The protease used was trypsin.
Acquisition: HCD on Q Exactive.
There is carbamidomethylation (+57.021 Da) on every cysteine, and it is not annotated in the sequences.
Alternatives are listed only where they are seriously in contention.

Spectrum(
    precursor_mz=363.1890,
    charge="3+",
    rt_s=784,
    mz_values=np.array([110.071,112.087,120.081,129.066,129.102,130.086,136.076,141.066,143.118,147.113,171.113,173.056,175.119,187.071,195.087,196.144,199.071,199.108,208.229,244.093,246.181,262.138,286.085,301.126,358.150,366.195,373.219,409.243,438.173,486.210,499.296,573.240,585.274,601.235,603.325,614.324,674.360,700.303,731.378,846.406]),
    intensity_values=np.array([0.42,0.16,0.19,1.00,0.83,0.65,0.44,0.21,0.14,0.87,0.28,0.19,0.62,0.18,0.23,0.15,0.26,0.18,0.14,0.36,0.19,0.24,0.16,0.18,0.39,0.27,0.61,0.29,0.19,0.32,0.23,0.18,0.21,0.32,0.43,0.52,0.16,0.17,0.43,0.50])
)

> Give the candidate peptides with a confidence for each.
IGADGAGHYVK
Probability correct: 99%

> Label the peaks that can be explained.
ion	m/z
imm(H)	110.071
y1-H2O	129.102
y1-NH3	130.086
imm(Y)	136.076
a2	143.118
y1	147.113
b2	171.113
int. GAD	244.093
y2	246.181
int. GHY	358.150
y7 2+	366.195
y3	409.243
y5	603.325
y6	674.360
y7	731.378
y8	846.406

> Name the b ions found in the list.
b2.